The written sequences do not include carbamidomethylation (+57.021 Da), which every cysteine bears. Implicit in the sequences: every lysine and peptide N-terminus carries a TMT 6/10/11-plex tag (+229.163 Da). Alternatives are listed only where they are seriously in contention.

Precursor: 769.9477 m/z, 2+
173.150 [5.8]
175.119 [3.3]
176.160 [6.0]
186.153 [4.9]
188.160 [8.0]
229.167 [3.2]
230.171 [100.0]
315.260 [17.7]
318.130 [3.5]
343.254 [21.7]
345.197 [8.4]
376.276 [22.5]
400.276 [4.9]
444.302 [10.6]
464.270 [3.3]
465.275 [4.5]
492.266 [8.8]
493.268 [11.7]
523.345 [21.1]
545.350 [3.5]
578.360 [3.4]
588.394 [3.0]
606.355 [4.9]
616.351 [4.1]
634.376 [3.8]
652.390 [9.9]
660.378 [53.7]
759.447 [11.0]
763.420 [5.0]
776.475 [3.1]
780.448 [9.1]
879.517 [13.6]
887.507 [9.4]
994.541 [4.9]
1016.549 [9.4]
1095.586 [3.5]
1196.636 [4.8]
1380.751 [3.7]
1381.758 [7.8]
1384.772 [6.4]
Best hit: LTTDVQEFK, almost certain
Mods: only the fixed ones
Elemental formula: C64[13C]8H117N13[15N]2O21
Mass error: +3.3 ppm
Share of listed intensity explained: 76%
Backbone bonds with an ion: 8 of 8
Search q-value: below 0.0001
From protein: Mitochondrial potassium channel ATP-binding subunit (Abcb8, Q9CXJ4)
Organism: Mus musculus
Labelled peaks: 230.171 (tag ion); 315.260 (a1); 318.130 (internal-TTD); 343.254 (b1); 376.276 (y1); 444.302 (b2); 523.345 (y2); 545.350 (b3); 634.376 (y3-H2O); 652.390 (y3); 660.378 (b4); 759.447 (b5); 763.420 (y4-NH3); 780.448 (y4); 879.517 (y5); 887.507 (b6); 994.541 (y6); 1016.549 (b7); 1095.586 (y7); 1196.636 (y8)

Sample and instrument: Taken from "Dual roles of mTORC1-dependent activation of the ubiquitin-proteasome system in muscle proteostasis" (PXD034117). Organism of origin: Mus musculus. Sample details: material: skeletal muscle. Digested with trypsin. Note that the instrument was Q Exactive HF.